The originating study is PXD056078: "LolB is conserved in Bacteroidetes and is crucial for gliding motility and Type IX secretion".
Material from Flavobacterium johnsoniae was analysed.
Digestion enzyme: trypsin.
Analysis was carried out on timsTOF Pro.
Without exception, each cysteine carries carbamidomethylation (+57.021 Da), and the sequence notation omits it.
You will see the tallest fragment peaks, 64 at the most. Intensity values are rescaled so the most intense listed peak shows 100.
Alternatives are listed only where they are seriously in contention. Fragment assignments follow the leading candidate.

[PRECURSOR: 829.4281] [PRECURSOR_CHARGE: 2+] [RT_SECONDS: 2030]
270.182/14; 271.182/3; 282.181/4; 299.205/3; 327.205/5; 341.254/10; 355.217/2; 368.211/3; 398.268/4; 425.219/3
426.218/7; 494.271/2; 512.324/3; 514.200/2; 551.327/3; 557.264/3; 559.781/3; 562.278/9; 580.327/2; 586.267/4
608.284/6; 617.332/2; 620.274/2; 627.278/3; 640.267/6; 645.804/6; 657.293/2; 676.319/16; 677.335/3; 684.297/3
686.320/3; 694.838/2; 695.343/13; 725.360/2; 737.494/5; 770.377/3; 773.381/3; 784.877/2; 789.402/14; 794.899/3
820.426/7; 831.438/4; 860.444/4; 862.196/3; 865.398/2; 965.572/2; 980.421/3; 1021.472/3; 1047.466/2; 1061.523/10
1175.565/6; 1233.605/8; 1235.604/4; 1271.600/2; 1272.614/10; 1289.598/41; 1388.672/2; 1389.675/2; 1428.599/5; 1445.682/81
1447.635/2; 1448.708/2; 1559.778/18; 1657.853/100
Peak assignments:
- y3+ +MFK, 425.219
- y4+ +H, 562.278
- y5+ +N, 676.319
- y6+ +I, 789.402
- y7+ +A, 860.444
- y9+ +SN, 1061.523
- y10++ +G, 559.781
- y11+ +G, 1175.565
- y13+ +GG, 1289.598
- y14+ +V, 1388.672
- y14++, 694.838
- y15+ +G, 1445.682
- b3+ +VIG, 270.182
- b14++, 617.332
- y12-NH3++, 608.284
- y13-H2O+, 1271.600
- y14-NH3++, 686.320
- prec-H2O++, 820.426
- prec+, 1657.853
- y14+ isotope, 1389.675
Match: VIGVGGGGSNAINHMFK (confident, 99%)
Modifications: none; Calculated monoisotopic mass: 1656.8406 Da; Mass error: +0.6 ppm; Explained intensity: 64%; Bonds covered: 11 of 16; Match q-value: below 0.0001; Protein match: Cell division protein FtsZ (ftsZ, A0A1J7CQR7); Protein positions: 24-40; Organism: Flavobacterium johnsoniae